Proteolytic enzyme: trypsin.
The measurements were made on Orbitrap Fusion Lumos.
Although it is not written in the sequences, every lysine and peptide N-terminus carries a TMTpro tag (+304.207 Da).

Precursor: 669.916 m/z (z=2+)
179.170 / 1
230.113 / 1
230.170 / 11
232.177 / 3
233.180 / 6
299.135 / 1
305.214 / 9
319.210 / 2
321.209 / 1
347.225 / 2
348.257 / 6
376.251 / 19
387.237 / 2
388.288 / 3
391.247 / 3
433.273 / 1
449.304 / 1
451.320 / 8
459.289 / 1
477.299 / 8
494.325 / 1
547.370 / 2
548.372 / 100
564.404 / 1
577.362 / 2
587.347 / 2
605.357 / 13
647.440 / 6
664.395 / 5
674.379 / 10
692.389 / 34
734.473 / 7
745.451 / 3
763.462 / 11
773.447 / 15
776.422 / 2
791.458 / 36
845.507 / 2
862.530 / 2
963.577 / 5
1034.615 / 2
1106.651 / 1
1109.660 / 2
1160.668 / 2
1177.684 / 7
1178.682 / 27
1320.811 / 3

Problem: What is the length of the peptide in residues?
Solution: It has 7 residues.

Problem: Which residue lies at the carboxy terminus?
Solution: K, that is, lysine.

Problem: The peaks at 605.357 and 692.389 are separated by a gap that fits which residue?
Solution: The gap comes to 87.032. The residue that fits is serine (S), residue mass 87.032.

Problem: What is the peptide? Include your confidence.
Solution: ATQSVPK
Estimated confidence: very strong, 99%

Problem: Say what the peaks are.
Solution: y_1 = 451.32; y_2 = 548.37; y_3 = 647.44; y_4 = 734.47; y_5 = 862.53; y_6 = 963.58; b_1 = 376.25; b_2 = 477.30; b_3 = 605.36; b_4 = 692.39; b_5 = 791.46; y_5-17 = 845.51; b_2-18 = 459.29; b_3-18 = 587.35; b_4-18 = 674.38; b_5-18 = 773.45; a_1 = 348.26; a_2 = 449.30; a_3 = 577.36; a_4 = 664.40; a_5 = 763.46; int. TQ = 230.11; tag ion = 305.21

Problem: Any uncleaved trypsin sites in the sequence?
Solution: No, none.